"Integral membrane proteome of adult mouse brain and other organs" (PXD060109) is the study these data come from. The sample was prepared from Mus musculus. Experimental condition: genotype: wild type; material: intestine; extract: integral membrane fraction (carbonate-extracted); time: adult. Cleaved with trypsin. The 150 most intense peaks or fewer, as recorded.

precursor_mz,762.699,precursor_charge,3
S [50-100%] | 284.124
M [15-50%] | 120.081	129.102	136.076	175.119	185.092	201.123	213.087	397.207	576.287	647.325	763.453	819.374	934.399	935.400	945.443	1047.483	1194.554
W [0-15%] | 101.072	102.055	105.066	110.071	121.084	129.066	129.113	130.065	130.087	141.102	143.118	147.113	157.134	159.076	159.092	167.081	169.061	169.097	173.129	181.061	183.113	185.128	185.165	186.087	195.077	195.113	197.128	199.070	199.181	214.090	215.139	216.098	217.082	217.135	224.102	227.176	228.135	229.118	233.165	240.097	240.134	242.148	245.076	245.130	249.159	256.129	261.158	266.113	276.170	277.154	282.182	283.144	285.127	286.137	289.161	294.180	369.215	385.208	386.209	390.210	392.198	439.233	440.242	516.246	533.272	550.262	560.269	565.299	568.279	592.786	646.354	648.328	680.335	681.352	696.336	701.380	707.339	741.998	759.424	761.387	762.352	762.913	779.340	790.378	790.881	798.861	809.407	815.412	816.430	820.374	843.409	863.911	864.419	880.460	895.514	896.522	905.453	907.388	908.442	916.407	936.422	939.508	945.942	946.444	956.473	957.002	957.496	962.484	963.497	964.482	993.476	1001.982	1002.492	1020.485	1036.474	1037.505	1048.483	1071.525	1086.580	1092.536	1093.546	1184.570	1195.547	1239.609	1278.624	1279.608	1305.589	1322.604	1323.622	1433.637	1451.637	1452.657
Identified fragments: 175.12 y1, 289.16 y2, 390.21 y3, 576.29 y4, 647.33 y5, 819.37 y7, 934.40 y8, 1047.48 y9, 1194.55 y10, 1322.60 y11, 790.38 y13++, 863.91 y14++, 945.44 y15++, 1001.98 y16++, 1037.51 y17++, 213.09 b2, 284.12 b3, 397.21 b4, 560.27 b5, 707.34 b6, 964.48 b8, 1092.54 b9, 1239.61 b10, 1305.59 y11-NH3, 1433.64 y12-H2O, 993.48 y16-NH3++, 195.08 b2-H2O, 266.11 b3-H2O, 185.09 a2, 256.13 a3, 369.22 a4, 141.10 internal-PA-CO, 157.13 internal-AI-CO, 169.10 internal-PA, 185.13 internal-AI, 201.12 internal-LD-CO, 216.10 internal-TN, 229.12 internal-LD, 233.17 internal-FL-CO, 249.16 internal-IY-CO, 261.16 internal-FL, 276.17 internal-FK, 277.15 internal-IY, 282.18 internal-PAI, 286.14 internal-LDG, 439.23 internal-YFK, 533.27 internal-FKEQ, 568.28 internal-YFKE, 101.07 imm Q, 102.06 imm E, 120.08 imm F, 129.11 imm R, 136.08 imm Y, 159.09 imm W, 121.08 imm F 13C, 214.09 b2 13C, 285.13 b3 13C, 648.33 y5 13C, 790.88 y13++ 13C, 820.37 y7 13C, 864.42 y14++ 13C, 935.40 y8 13C, 945.94 y15++ 13C, 946.44 y15++ 13C2, 1002.49 y16++ 13C, 1048.48 y9 13C, 1093.55 b9 13C, 1195.55 y10 13C
First choice: DPAIYFKEQFLDGDAWTNR 99%
Explained intensity: 63%; Bonds covered: 15 of 18; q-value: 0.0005; Protein: Calreticulin (Calr, P14211); Protein positions: 18-36; Termini: one end was not made by the enzyme; Order not shown by the fragments: D1-P2, K7-E8, G13-D14